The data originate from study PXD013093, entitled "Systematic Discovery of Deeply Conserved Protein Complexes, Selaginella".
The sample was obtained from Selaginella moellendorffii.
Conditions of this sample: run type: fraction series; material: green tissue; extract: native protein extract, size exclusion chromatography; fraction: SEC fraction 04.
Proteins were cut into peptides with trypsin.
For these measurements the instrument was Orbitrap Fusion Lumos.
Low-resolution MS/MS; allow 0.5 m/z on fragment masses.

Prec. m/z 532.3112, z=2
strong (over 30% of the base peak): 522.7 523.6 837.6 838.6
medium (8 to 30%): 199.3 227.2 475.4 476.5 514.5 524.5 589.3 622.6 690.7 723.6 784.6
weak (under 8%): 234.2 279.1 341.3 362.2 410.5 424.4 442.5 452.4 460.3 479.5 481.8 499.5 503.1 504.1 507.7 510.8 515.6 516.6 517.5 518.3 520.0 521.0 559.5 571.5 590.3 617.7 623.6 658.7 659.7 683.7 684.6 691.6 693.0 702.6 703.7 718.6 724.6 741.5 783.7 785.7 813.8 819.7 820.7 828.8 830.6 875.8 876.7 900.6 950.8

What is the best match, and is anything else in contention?
1. LLNTFLQSK, secure, 99%

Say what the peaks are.
a2 199.3, b2 227.2, y2 234.2, b3 341.3, b4-H2O 424.4, b4 442.5, y4 475.4, prec-H2O 2+ 523.6, b5-H2O 571.5, b5 589.3, b5 M+1 590.3, y5 622.6, y5 M+1 623.6, b6 702.6, y6 723.6, y6 M+1 724.6, b7 830.6, y7 837.6, y7 M+1 838.6, b8-NH3 900.6, y8 950.8

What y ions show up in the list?
y2, y4, y5, y6, y7 and y8.

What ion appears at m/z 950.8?
m/z 950.8: y8, the last 8 residues (LNTFLQSK), charge 1+.

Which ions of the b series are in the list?
b2, b3, b4, b5, b6 and b7.

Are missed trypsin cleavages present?
None present.